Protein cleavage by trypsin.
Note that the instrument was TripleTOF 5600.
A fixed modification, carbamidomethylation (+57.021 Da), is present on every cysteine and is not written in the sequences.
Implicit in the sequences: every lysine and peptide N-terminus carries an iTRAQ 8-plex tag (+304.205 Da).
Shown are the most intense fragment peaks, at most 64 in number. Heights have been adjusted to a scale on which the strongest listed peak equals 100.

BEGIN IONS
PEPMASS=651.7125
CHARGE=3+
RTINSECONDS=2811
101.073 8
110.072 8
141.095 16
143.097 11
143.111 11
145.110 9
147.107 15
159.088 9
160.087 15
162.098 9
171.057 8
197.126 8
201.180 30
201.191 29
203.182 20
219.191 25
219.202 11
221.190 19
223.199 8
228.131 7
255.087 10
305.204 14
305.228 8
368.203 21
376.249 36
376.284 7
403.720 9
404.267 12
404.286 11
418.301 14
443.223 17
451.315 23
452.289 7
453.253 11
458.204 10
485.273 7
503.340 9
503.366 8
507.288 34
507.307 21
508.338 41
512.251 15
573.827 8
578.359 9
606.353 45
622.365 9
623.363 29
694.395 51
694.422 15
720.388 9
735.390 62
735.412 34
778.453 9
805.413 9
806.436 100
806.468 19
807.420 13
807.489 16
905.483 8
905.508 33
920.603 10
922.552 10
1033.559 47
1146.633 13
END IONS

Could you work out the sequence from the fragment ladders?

Precursor m/z = 651.7125, charge = 3+, neutral mass = 1952.116 Da.

y ladder, starting at 19.018 for water plus a proton, read from the C-terminus:
y1 451.315: +432.297 = K(+304.21)
y2 508.338: +57.023 = G
y3 623.363: +115.025 = D
y4 694.395: +71.032 = A
y5 807.489: +113.094 = L/I
From the final y ion to the whole peptide (MH+): 1145.63 = an unassigned stretch

b ions read from the N-terminal end; the starting point is a proton (1.007):
b1 376.249: +375.242 = A with the terminal +304.21
b2 507.288: +131.039 = M
b3 606.353: +99.065 = V
b4 735.412: +129.059 = E
b5 806.436: +71.024 = A
b6 905.508: +99.072 = V
b7 1033.559: +128.051 = Q
b8 1146.633: +113.074 = L/I

Peptide matched to the spectrum: AMVEAVQLIADGK, computed mass 1952.123 Da. Note that the steps do not separate L from I.

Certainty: firm
Peak annotations: int. VQ 228.131, b1 376.249, y1 451.315, b2 507.288, y2 508.338, a3 578.359, b3 606.353, y3 623.363, y4 694.395, b4 735.412, b5 806.436, y5 807.489, b6 905.508, b7 1033.559, b8 1146.633